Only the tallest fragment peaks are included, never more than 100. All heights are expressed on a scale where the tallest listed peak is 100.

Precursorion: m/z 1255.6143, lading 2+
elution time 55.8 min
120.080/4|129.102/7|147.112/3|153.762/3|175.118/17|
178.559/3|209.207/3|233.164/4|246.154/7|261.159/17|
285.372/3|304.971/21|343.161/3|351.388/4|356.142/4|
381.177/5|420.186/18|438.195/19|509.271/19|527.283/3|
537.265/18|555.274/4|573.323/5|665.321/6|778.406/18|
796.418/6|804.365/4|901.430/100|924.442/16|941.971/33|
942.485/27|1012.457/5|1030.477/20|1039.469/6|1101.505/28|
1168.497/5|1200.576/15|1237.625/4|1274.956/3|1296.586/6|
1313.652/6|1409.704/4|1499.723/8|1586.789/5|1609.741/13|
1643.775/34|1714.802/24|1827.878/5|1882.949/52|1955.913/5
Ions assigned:
175.118: y1 +R
246.154: y2 +A
804.365: y8
901.430: y9 +P
1030.477: y10 +E
1101.505: y11 +A
1200.576: y12 +V
1313.652: y13 +L
1499.723: y15 +GE
1586.789: y16 +S
1643.775: y17 +G
1714.802: y18 +A
1827.878: y19 +L
555.274: b6
796.418: b8 +QL
1409.704: b15
1012.457: y10-H2O
381.177: b4-H2O
438.195: b5-H2O
537.265: b6-H2O
665.321: b7-H2O
778.406: b8-H2O
Rank 1: EPATGVQLAGSGELVAEPGPSSTEAR (almost certain)
Mass error: -6.2 ppm | Explained intensity: 55% | Bond coverage: 14 of 25 | Taxon: Mus musculus | Stretches of unproven order: E1-V6, G12-E13, G19-E24

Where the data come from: The analysed material came from Mus musculus. Conditions of this sample: material: male germ cells; fraction: fraction 1. Proteins were digested with trypsin. Instrument: Q Exactive HF (fragmentation by HCD).